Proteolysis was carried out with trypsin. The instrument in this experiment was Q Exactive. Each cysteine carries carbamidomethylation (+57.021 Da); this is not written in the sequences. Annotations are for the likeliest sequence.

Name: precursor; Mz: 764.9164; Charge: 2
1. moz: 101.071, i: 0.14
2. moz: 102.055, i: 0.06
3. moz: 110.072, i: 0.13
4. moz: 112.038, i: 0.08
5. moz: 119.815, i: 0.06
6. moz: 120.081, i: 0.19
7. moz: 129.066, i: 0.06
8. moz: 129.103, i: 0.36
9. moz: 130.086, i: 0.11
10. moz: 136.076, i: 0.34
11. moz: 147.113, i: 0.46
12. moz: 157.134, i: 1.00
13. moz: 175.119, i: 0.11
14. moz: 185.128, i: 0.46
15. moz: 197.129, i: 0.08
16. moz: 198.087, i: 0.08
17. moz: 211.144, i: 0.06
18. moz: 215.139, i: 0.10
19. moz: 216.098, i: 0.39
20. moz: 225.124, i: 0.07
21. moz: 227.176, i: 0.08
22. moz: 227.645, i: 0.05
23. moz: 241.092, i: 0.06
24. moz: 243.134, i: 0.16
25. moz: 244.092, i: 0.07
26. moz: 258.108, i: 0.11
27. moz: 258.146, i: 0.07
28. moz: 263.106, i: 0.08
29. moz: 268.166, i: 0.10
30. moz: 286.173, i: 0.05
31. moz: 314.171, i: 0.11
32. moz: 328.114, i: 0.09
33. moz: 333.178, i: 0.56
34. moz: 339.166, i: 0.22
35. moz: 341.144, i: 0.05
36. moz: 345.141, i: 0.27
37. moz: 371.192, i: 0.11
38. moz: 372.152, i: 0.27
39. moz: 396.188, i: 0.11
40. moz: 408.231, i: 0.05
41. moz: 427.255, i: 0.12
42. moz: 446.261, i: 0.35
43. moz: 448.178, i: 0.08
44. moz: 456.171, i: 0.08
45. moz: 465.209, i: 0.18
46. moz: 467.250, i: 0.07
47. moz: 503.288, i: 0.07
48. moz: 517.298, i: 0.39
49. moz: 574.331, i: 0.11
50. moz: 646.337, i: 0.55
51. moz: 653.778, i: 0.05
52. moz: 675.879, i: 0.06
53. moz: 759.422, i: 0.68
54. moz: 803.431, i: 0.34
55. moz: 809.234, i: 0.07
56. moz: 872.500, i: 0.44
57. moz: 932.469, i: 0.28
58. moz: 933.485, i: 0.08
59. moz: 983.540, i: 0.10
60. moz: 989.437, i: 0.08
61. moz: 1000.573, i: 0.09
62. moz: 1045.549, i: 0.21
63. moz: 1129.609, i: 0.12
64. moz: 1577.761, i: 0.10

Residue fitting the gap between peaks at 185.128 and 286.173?
The gap equals 101.045 and corresponds to threonine (T), which has a residue mass of 101.048.

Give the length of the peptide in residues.
14 residues long.

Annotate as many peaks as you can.
147.113 y1 +K, 333.178 y3 +GE, 446.261 y4 +I, 517.298 y5 +A, 646.337 y6 +E, 759.422 y7 +I, 872.500 y8 +I, 1000.573 y9 +Q, 1129.609 y10 +E, 185.128 b2 +AL, 286.173 b3 +T, 129.103 y1-H2O, 130.086 y1-NH3, 258.146 y2-H2O, 983.540 y9-NH3, 268.166 b3-H2O, 157.134 a2, 197.129 int. LT-H2O, 198.087 int. TN-H2O, 215.139 int. LT, 216.098 int. TN, 225.124 int. IE-H2O, 227.176 int. II, 243.134 int. IE, 244.092 int. NE, 258.108 int. EQ, 314.171 int. IEA, 345.141 int. TNE, 371.192 int. EQI, 372.152 int. NEQ, 427.255 int. IIEA, 101.071 imm. Q, 102.055 imm. E

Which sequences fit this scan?
* ALTNEQIIEAIGEK	firm, 99%

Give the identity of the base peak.
m/z: 157.134 | Ion: a2 | Description: the first 2 residues (AL), charge 1+, minus CO